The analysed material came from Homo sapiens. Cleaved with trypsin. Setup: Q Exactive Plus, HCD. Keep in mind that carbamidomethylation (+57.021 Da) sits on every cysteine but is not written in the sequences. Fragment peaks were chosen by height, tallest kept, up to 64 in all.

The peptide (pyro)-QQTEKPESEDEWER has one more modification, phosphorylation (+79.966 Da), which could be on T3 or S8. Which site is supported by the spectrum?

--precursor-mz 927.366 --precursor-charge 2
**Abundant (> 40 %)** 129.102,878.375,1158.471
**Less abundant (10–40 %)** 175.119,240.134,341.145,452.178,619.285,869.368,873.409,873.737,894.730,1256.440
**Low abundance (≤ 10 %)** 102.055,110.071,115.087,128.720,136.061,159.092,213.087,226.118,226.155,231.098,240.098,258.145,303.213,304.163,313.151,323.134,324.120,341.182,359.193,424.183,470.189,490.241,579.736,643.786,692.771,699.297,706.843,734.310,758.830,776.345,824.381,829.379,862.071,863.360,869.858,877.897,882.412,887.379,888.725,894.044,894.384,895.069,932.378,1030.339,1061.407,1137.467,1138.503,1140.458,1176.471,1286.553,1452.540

Compatible with b3+ at 341.145, y10++ at 692.771 and y9+ at 1256.440: S8. Not compatible: T3. The site is S8, and the peptide is written (pyro)-QQTEKPES(ph)EDEWER.

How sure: 99%
Peak labels: 878.38: prec-H3PO4++, 1158.47: y9-H3PO4+, 341.15: b3+, 175.12: y1+, 240.13: internal-EK-H2O, 452.18: b4-H2O+, 619.29: y4+, 1256.44: y9+, 323.13: b3-H2O+, 231.10: internal-TE, 490.24: y3+, 643.79: y10-H3PO4++, 240.10: b2+, 932.38: y7-H3PO4+, 692.77: y10++, 734.31: y5+, 258.15: internal-EK, 213.09: internal-TE-H2O, 1061.41: y8-H3PO4+, 579.74: y9-H3PO4++, 863.36: y6+, 1137.47: b10-H3PO4+, 159.09: immonium W, 1286.55: y10-H3PO4+, 470.19: b4+, 341.18: internal-TEK-H2O, 304.16: y2+, 102.06: immonium E, 313.15: a3+, 226.16: internal-KP, 758.83: y12-H3PO4++, 824.38: b7+, 324.12: b3-NH3+, 359.19: internal-TEK